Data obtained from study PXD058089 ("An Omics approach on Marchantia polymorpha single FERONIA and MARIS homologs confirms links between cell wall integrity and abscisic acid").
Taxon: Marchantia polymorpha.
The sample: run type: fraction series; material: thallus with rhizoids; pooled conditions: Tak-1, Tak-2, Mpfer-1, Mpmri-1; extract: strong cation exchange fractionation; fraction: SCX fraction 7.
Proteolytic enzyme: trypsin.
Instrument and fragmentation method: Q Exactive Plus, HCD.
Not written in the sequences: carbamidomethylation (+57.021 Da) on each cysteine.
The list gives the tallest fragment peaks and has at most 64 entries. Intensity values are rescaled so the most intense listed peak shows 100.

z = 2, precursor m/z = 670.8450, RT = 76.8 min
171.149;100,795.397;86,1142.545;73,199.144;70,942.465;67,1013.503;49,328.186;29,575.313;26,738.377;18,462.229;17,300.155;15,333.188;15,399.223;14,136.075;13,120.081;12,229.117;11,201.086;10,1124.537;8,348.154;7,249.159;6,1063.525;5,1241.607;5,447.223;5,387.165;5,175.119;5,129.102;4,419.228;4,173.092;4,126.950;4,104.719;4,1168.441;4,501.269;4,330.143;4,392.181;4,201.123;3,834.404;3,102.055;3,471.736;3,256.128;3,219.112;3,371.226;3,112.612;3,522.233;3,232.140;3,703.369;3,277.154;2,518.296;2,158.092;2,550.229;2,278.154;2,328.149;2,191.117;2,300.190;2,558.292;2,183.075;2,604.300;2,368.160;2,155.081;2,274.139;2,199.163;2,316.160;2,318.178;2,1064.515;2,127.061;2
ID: VVEAFGYLETGR - 99%
PTMs: none
Calculated monoisotopic mass: 1339.6772 Da
Mass error: -1.3 ppm
Intensity explained: 91%
Species: Marchantia polymorpha
Precursor neutral mass: 1339.675 Da
Matched peaks: E immonium = 102.06, F immonium = 120.08, Y immonium = 136.08, y1-NH3 = 158.09, a2 = 171.15, int(EA-CO) = 173.09, y1 = 175.12, int(EA-H2O) = 183.08, int(AF-CO) = 191.12, b2 = 199.14, int(EA) = 201.09, int(VE-CO) = 201.12, int(AF) = 219.11, int(VE) = 229.12, y2 = 232.14, int(YL-CO) = 249.16, int(YL) = 277.15, int(VEA) = 300.16, a3 = 300.19, y3-NH3 = 316.16, b3 = 328.19, int(EAF-H2O) = 330.14, y3 = 333.19, int(EAF) = 348.15, int(FGY) = 368.16, a4 = 371.23, b4 = 399.22, int(VEAF) = 447.22, y4 = 462.23, y8^2+ = 471.74, y5-NH3 = 558.29, y5 = 575.31, y6 = 738.38, y7 = 795.40, y8 = 942.47, y9 = 1013.50, y10-H2O = 1124.54, y10 = 1142.55, y11 = 1241.61